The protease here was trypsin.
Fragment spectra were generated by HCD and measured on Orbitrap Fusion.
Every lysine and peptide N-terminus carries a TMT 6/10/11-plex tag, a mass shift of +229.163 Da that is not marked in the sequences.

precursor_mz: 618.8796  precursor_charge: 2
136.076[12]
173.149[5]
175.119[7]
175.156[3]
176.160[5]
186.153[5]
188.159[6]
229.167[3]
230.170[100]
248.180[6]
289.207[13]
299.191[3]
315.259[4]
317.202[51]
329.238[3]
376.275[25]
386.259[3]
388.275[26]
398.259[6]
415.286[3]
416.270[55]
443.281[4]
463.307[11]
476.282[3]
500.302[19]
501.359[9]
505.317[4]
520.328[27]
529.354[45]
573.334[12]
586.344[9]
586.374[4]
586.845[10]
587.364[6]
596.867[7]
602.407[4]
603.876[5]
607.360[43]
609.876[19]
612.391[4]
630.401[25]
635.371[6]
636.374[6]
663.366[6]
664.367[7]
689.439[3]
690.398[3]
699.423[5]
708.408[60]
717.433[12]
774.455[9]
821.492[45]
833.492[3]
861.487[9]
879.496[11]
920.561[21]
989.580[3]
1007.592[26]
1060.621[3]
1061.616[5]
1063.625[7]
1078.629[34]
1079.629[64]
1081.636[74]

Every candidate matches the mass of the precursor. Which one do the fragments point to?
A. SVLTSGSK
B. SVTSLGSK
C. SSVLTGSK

Final answer: A, SVLTSGSK. The counts of b and y ions that match are 14 for A, 10 for B and 8 for C.

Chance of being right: 0.99
Ions assigned: 230.170: whole tag, 708.408: y5, 416.270: b2, 317.202: b1, 529.354: b3, 821.492: y6, 607.360: y4, 520.328: y3, 388.275: a2, 376.275: y1, 630.401: b4, 920.561: y7, 609.876: parent-H2O++, 289.207: a1, 717.433: b5, 463.307: y2, 501.359: a3, 774.455: b6, 861.487: b7, 398.259: b2-H2O, 699.423: b5-H2O, 612.391: b4-H2O, 602.407: a4, 833.492: a7, 689.439: a5, 690.398: y5-H2O